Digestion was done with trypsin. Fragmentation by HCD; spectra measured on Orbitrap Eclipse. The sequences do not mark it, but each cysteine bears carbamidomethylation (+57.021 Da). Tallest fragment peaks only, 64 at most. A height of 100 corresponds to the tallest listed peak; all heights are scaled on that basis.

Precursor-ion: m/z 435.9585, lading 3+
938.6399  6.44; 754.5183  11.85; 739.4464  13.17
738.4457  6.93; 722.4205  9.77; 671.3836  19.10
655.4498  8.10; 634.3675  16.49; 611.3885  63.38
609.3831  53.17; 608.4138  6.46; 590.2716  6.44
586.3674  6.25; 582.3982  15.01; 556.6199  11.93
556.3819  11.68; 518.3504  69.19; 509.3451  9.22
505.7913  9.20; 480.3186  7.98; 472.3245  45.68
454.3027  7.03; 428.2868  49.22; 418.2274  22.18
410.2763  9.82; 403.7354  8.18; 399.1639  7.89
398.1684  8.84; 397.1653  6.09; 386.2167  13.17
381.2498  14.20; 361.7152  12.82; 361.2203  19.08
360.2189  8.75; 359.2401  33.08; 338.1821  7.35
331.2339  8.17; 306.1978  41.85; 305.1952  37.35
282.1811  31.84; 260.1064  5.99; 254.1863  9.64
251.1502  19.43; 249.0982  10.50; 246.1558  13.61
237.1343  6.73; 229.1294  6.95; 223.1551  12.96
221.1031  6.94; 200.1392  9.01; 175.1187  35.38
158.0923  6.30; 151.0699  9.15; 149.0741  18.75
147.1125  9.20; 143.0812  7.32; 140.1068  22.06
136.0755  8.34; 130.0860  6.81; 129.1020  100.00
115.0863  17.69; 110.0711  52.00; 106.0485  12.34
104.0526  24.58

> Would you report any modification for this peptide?
Yes. The peptide carries the following: propionylation on K5 and propionylation on K10.

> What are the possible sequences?
AAKPK(prop)VVKPK(prop)K 90%

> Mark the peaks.
y1-H2O+: 129.1020
y8++: 518.3504
y3+: 428.2868
a2+: 115.0863
y9++: 582.3982
y6+: 754.5183
y4+: 556.3819
y3-H2O+: 410.2763
y1+: 147.1125
y2+: 331.2339
y5+: 655.4498
b2+: 143.0812
y1-NH3+: 130.0860
y7+: 938.6399

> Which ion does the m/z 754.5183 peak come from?
That peak, m/z 754.5183, is y6+: the last 6 residues (VVKPKK), charge 1+.

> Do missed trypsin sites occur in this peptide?
It has none.

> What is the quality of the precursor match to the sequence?
Error in ppm: -0.6 (calculated m/z 435.9587).